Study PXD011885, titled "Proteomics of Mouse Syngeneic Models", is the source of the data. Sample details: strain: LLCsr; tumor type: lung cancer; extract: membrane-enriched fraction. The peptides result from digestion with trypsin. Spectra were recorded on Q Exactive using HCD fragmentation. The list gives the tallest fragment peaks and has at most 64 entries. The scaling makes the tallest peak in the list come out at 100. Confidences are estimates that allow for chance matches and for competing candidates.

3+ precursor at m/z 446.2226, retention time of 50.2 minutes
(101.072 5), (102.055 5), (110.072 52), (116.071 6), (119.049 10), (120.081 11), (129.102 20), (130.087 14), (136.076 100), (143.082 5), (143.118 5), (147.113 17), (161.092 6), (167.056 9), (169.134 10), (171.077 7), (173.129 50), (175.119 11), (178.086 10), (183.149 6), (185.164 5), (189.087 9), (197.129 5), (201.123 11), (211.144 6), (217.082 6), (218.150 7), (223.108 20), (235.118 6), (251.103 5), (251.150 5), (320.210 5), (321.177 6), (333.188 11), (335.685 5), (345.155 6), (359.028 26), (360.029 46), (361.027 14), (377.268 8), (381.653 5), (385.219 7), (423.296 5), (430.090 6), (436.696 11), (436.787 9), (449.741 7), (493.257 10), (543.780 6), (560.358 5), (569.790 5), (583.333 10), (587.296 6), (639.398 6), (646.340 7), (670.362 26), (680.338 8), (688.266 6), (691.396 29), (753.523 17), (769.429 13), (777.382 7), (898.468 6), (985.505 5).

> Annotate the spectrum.
175.119 (y1 +R) | 333.188 (y3 +SA) | 583.333 (y5 +HL) | 670.362 (y6 +S) | 335.685 (y6++) | 769.429 (y7 +V) | 385.219 (y7++) | 898.468 (y8 +E) | 449.741 (y8++) | 985.505 (y9 +S) | 493.257 (y9++) | 543.780 (y10++ +T) | 587.296 (y11++ +S) | 251.103 (b2 +YS) | 223.108 (a2) | 102.055 (imm(E)) | 110.072 (imm(H)) | 136.076 (imm(Y))

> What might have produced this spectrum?
1) YSTSEVSHLSAR (prob. 0.99)

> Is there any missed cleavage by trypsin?
None were missed.

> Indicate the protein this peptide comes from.
Discoidin, CUB and LCCL domain-containing protein 2 (Dcbld2, Q91ZV3), residues 592 to 603.

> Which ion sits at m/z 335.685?
The ion y6++ gives the peak at m/z 335.685; it corresponds to the last 6 residues (SHLSAR), charge 2+.

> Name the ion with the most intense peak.
Assignment for m/z 136.076: imm(Y), i.e. the immonium ion of tyrosine.